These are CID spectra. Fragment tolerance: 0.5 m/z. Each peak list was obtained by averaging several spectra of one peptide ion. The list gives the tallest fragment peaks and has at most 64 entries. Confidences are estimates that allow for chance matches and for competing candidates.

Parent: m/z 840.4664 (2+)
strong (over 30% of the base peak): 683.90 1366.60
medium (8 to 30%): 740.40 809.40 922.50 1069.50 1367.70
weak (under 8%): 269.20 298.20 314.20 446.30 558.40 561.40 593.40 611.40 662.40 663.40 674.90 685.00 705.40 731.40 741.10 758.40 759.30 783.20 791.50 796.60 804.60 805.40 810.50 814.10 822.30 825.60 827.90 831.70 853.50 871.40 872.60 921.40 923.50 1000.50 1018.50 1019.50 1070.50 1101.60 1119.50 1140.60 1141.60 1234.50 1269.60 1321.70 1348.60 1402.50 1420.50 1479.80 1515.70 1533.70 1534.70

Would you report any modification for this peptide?
No, there is none to report.

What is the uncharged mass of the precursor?
Take the m/z, subtract 1.00728, multiply what remains by 2, and you get 1678.918 Da.

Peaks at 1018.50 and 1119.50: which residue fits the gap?
A gap of 101.00 fits threonine (T), residue mass 101.05.

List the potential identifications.
SLLPEAFLFTDSVLK (0.99)

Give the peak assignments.
y4 at 446.30 | y5 at 561.40 | b6 at 611.40 | y6 at 662.40 | y6 13C at 663.40 | y12-H2O(2+) at 674.90 | y12(2+) at 683.90 | b7-H2O or y13(2+) at 740.40 | b7 at 758.40 | b7 13C at 759.30 | y7 at 809.40 | y7 13C at 810.50 | b8-H2O at 853.50 | b8 at 871.40 | b8 13C at 872.60 | y8 at 922.50 | y8 13C at 923.50 | b9 at 1018.50 | b9 13C at 1019.50 | y9 at 1069.50 | y9 13C at 1070.50 | b10 at 1119.50 | y10 at 1140.60 | y10 13C at 1141.60 | b11 at 1234.50 | y12 at 1366.60 | y12 13C at 1367.70 | b14 at 1533.70 | b14 13C at 1534.70

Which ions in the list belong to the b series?
b6, b7, b8, b9, b10, b11 and b14.

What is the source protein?
Adenylosuccinate lyase (ade8, O60105), residues 336 to 350.